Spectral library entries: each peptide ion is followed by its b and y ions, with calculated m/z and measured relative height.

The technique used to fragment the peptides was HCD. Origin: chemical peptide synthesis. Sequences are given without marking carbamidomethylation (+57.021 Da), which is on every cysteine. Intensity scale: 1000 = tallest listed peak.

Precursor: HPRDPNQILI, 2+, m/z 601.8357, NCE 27
• 1071.569 25 "b9"
• 1065.605 247 "y9"
• 968.552 36 "y8"
• 958.485 207 "b8"
• 845.401 160 "b7"
• 717.343 30 "b6"
• 697.424 22 "y6"
• 536.288 821 "b9^2"
• 533.306 38 "y9^2"
• 506.247 65 "b4"
• 479.746 1000 "b8^2"
• 423.204 668 "b7^2"
• 245.186 143 "y2"
• 235.119 52 "b2"
• 132.102 32 "y1"

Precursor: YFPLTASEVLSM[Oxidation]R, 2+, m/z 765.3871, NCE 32
• 1219.635 494 "y11"
• 1122.582 219 "y10"
• 1009.498 1000 "y9"
• 909.435 111 "b8"
• 908.451 495 "y8"
• 837.413 482 "y7"
• 750.381 155 "y6"
• 683.855 72 "y12^2"
• 621.339 176 "y5"
• 610.321 748 "y11^2"
• 522.270 165 "y4"
• 521.276 30 "b4"
• 505.253 24 "y9^2"
• 409.186 179 "y3"
• 408.192 76 "b3"
• 322.154 35 "y2"
• 311.139 241 "b2"
• 175.119 31 "y1"

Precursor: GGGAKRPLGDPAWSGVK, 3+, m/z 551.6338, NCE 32
• 1077.580 68 "b12"
• 916.452 57 "y9"
• 909.490 187 "b10"
• 769.926 94 "y15^2"
• 753.894 69 "b16^2"
• 744.404 541 "y7"
• 741.415 86 "y14^2"
• 705.896 203 "y13^2"
• 704.360 287 "b15^2"
• 675.849 123 "b14^2"
• 647.351 156 "y6"
• 641.849 114 "y12^2"
• 632.333 219 "b13^2"
• 576.314 174 "y5"
• 539.294 359 "b12^2"
• 527.305 84 "b6"
• 455.249 1000 "b10^2"
• 397.735 50 "b9^2"
• 390.235 121 "y4"
• 372.706 252 "y7^2"
• 369.224 45 "b8^2"
• 303.203 54 "y3"
• 246.181 51 "y2"
• 243.109 50 "b4"
• 172.072 118 "b3"
• 147.113 441 "y1"
• 115.050 84 "b2"

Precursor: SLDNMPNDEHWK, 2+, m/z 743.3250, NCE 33
• 1285.527 122 "y10"
• 1170.500 64 "y9"
• 1153.458 33 "b10"
• 1056.457 100 "y8"
• 925.416 1000 "y7"
• 828.363 67 "y6"
• 714.321 60 "y5"
• 643.267 28 "y10^2"
• 599.294 98 "y4"
• 561.234 135 "b5"
• 528.732 39 "y8^2"
• 470.251 142 "y3"
• 463.212 98 "y7^2"
• 430.193 154 "b4"
• 333.192 116 "y2"
• 316.150 144 "b3"
• 201.123 250 "b2"
• 147.113 60 "y1"

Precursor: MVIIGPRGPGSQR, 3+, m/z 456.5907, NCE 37
• 618.862 331 "y12^2"
• 611.359 37 "b6"
• 601.305 234 "y6"
• 569.328 1000 "y11^2"
• 544.284 81 "y5"
• 512.786 550 "y10^2"
• 456.244 723 "y9^2"
• 427.733 56 "y8^2"
• 303.178 90 "y2"
• 231.116 270 "b2"
• 175.119 437 "y1"